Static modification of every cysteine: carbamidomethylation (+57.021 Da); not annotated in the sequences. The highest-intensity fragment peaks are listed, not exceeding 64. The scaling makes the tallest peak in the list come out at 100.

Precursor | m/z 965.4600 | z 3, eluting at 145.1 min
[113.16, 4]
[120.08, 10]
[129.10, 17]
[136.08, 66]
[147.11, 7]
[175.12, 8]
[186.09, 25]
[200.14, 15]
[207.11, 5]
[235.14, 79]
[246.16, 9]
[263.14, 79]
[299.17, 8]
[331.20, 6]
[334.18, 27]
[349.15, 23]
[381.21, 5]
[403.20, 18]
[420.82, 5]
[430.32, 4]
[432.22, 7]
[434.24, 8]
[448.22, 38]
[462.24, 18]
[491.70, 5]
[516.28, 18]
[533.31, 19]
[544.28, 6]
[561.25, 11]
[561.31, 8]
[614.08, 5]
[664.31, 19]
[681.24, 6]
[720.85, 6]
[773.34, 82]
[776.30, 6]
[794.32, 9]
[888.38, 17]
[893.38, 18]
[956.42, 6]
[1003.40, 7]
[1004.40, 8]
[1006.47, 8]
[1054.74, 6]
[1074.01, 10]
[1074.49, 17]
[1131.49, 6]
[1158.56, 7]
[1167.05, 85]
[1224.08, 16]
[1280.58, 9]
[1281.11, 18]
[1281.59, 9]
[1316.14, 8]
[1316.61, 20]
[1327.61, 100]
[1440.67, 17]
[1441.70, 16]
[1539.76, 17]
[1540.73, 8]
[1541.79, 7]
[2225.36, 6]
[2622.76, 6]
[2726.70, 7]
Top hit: VYANIGEDTYDIVIPVKDDPDEGEAR as its M+1 isotope [60%]; or VYAN(deam)IGEDTYDIVIPVKDDPDEGEAR [30%]
Protein match: Transcriptional regulator Kaiso (ZBTB33, Q86T24)
Residues: 433-458
Measured neutral mass: 2893.358 Da (M+1 peak)
Annotation, assuming the first: 136.08 -> Imm-Y; 175.12 -> y1; 186.09 -> internal-AN; 235.14 -> a2; 246.16 -> y2; 263.14 -> b2; 299.17 -> internal-ANI; 334.18 -> b3; 349.15 -> internal-YAN; 432.22 -> y4; 448.22 -> b4; 462.24 -> internal-YANI; 533.31 -> a5; 544.28 -> b5-NH3; 561.31 -> b5; 664.31 -> y12++; 720.85 -> y13++; 773.34 -> y7; 888.38 -> y8; 1003.40 -> y9; 1004.40 -> y9 iso1; 1074.01 -> y19++; 1131.49 -> y10; 1158.56 -> b21-NH3++; 1167.05 -> b21++; 1280.58 -> y23++; 1316.14 -> y24++; 1327.61 -> y12; 1539.76 -> y14

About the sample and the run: The sample was sourced from Homo sapiens. Sample details: strain: MCF7; material: cell line. The protein sample was treated with trypsin for digestion. Peptide fragmentation: HCD.